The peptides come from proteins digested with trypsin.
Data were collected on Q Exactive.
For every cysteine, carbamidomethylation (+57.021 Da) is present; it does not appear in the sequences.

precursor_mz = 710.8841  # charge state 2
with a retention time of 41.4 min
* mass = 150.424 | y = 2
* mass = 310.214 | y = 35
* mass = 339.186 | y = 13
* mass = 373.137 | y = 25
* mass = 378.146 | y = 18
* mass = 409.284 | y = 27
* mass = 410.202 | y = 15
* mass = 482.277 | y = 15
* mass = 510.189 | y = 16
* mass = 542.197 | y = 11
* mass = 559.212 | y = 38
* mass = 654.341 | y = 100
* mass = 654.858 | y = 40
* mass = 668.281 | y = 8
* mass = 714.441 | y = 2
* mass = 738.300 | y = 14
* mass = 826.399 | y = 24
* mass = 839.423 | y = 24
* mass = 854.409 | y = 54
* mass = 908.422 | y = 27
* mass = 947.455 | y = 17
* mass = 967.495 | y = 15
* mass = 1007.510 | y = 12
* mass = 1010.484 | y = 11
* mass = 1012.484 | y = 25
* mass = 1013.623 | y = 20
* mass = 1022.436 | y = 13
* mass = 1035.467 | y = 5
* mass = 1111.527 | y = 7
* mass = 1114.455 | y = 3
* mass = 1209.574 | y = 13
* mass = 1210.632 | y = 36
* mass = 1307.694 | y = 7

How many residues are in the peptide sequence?
Residues: 12.

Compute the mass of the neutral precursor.
M = (m/z − 1.00728) × 2 = 1419.754 Da.

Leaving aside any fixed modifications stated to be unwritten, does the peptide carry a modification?
No.

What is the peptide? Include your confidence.
- IPVVWDEQHIGK, firm

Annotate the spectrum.
310.214: b3; 373.137: internal DEQ; 409.284: b4; 482.277: internal PVVW; 654.341: y11²⁺; 826.399: y7; 839.423: b7; 967.495: b8; 1012.484: y8; 1210.632: y10; 1307.694: y11

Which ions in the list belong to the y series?
y7, y8, y10 and y11.

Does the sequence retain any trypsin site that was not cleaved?
Zero missed sites.

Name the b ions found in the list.
b3, b4, b7 and b8.

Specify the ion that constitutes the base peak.
Peak at m/z 654.341, assigned y11²⁺: the last 11 residues (PVVWDEQHIGK), charge 2+.